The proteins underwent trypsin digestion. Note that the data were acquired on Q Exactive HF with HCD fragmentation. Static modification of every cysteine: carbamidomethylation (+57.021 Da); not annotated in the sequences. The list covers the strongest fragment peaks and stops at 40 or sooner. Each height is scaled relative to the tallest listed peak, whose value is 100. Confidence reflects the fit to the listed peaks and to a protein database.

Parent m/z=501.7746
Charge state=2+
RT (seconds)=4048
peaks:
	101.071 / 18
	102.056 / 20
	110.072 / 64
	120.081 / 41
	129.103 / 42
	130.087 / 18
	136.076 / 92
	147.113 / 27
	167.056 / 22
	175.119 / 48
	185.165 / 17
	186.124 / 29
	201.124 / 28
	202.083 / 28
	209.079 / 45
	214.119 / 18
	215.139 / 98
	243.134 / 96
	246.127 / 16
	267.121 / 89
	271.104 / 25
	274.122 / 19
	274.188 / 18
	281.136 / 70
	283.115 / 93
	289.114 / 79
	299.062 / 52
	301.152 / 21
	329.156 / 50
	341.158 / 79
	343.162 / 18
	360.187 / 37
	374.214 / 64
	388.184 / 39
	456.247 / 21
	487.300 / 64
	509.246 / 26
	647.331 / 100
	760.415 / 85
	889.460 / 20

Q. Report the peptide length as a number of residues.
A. 9 residues long.

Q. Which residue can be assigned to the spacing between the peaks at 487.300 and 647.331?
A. Gap: 160.031 | Match: cysteine (C) with carbamidomethylation | Residue mass: 160.031

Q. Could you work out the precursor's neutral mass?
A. 1001.535 Da, calculated as (m/z − 1.00728) × 2.

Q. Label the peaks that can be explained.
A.
175.119	y1 +R
374.214	y4 +GAA
487.300	y5 +I
647.331	y6 +C
760.415	y7 +I
889.460	y8 +E
243.134	b2 +LE
215.139	a2
102.056	imm E

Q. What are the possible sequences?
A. LEICIGAAR, probability 0.99